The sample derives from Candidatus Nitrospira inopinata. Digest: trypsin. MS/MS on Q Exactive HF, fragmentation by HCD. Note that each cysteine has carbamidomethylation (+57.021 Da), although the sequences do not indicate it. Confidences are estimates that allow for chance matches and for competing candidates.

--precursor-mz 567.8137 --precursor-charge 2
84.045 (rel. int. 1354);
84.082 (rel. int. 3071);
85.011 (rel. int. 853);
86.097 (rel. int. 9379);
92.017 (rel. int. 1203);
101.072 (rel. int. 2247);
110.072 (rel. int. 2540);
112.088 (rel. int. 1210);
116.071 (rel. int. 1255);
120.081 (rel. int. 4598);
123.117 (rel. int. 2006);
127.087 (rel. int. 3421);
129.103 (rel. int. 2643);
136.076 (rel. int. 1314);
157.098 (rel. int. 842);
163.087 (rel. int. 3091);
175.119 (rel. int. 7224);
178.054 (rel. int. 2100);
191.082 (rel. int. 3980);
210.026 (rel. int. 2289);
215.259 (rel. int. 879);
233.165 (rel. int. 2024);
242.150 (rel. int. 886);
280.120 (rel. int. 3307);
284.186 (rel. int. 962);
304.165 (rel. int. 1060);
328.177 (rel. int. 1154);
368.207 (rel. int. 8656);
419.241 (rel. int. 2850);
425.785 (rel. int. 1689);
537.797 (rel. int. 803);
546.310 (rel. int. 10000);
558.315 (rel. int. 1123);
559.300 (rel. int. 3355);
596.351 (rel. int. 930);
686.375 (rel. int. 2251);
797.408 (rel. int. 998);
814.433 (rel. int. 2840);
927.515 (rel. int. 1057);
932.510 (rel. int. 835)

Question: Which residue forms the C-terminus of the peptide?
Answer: Arginine, R.

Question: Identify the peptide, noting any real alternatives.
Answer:
  (carb)-FLQQRPFR | 0.90

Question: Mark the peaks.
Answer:
175.119 y1
419.241 y3
191.082 b1
304.165 b2
558.315 y4-NH3
686.375 y5-NH3
814.433 y6-NH3
927.515 y7-NH3
163.087 a1
559.300 parent-NH3++
242.150 int. LQ
84.045 imm. Q-NH3
86.097 imm. L/I
101.072 imm. Q
112.088 imm. R-NH3
120.081 imm. F

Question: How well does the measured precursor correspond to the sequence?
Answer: +3.0 ppm, based on a calculated m/z of 567.8120.

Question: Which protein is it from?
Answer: Putative Universal stress protein (NITINOP_0546, A0A0S4KV56), residues 167 to 174.

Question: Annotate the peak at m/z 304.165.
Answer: The peak at m/z 304.165 is b2: the first 2 residues (FL), charge 1+.